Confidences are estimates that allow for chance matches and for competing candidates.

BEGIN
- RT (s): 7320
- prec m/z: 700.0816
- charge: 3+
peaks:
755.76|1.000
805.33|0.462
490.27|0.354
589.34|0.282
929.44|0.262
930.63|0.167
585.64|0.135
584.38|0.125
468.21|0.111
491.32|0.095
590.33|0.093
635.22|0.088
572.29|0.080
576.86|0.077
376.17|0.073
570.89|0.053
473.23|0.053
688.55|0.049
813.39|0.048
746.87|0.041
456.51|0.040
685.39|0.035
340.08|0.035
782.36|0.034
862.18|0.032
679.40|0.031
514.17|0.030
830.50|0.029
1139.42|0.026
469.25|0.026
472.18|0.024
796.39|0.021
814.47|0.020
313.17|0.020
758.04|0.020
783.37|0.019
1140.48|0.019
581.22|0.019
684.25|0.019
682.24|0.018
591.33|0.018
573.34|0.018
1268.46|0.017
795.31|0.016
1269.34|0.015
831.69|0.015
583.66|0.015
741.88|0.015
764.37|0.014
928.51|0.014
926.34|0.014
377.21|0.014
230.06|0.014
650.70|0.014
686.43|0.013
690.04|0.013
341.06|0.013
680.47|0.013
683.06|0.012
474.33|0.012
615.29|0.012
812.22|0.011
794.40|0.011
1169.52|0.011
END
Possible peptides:
1. (tmt)-SGPLPTFPLEQLVNK(tmt) 99%
Mods: a TMT 6/10/11-plex tag on the N-terminus and a TMT 6/10/11-plex tag on K15 | Chemical formula: C92[13C]8H162N20[15N]2O26 | Protein's organism: Mus musculus | Neutral mass: 2097.223 Da | Specificity: one end was not made by the enzyme | Residues the ladder does not order: S1-L4, P5-T6, P8-E10, Q11-L12
Matched peaks: 376.17 = y1, 377.21 = y1 13C, 472.18 = y2-H2O, 473.23 = y2-NH3, 474.33 = y2-NH3 13C, 490.27 = y2, 491.32 = y2 13C, 572.29 = y3-NH3, 573.34 = y3-NH3 13C, 584.38 = b4, 585.64 = y8(2+), 589.34 = y3, 590.33 = y3 13C, 635.22 = b10(2+), 685.39 = y4-NH3, 686.43 = y4-NH3 13C, 755.76 = b12(2+), 782.36 = b6, 783.37 = b6 13C, 805.33 = b13(2+), 813.39 = y5-NH3, 814.47 = y5-NH3 13C, 830.50 = y5, 831.69 = y5 13C, 862.18 = b14(2+), 929.44 = b7, 930.63 = b7 13C

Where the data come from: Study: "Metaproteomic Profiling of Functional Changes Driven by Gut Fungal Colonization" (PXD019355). Sample organism: Mus musculus. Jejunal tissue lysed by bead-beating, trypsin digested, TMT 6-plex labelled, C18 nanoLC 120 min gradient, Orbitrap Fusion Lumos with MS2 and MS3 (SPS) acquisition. The protease used was trypsin. Precursors were fragmented using CID; instrument: Orbitrap Fusion Lumos. The fragment scans are low resolution (about ±0.5 m/z).